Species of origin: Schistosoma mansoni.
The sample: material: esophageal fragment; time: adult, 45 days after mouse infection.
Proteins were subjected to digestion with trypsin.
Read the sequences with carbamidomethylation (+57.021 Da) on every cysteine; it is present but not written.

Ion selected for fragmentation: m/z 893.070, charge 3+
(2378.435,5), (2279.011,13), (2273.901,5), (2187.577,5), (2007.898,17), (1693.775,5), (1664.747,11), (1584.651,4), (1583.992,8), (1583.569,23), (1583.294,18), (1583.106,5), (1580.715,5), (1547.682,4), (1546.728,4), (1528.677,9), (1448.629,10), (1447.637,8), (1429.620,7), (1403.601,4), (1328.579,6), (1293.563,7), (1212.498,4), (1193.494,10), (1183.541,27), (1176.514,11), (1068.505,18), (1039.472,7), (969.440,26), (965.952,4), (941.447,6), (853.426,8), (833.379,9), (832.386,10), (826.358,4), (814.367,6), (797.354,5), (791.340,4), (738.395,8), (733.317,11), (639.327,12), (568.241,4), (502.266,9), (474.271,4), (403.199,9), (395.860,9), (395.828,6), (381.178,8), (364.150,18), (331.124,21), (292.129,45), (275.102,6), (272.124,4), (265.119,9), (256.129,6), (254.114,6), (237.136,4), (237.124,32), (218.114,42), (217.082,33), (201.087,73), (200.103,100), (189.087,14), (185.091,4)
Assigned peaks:
| m/z | ion |
|---|---|
| 189.087 | a2 |
| 200.103 | y2-H2O |
| 201.087 | y2-NH3 |
| 217.082 | b2 |
| 218.114 | y2 |
| 237.124 | int. TY-CO |
| 237.136 | int. VH |
| 256.129 | int. PGT |
| 265.119 | int. TY |
| 292.129 | int. YQ |
| 331.124 | b3 |
| 364.150 | y3-NH3 |
| 381.178 | y3 |
| 403.199 | int. PGTF |
| 502.266 | int. PGTFV |
| 568.241 | b6-H2O |
| 639.327 | int. PGTFVH |
| 733.317 | b7 |
| 814.367 | b8-H2O |
| 832.386 | b8 |
| 941.447 | a9 |
| 969.440 | b9 |
| 1068.505 | b10 |
| 1183.541 | b11 |
| 1664.747 | b15 |
| 2007.898 | b20 |
| 2279.011 | b23-H2O |
Proposed peptide: TDNPGTFVHVDWTGHGGSAASTTYQA (prob. 0.90)
Modifications: none
Calculated monoisotopic mass: 2676.1841 Da
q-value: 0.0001
From protein: 6-phosphogluconate dehydrogenase, decarboxylating (A0A5K4F8U0)
Location: 476-501
Species: Schistosoma mansoni
Observed mass: 2676.188 Da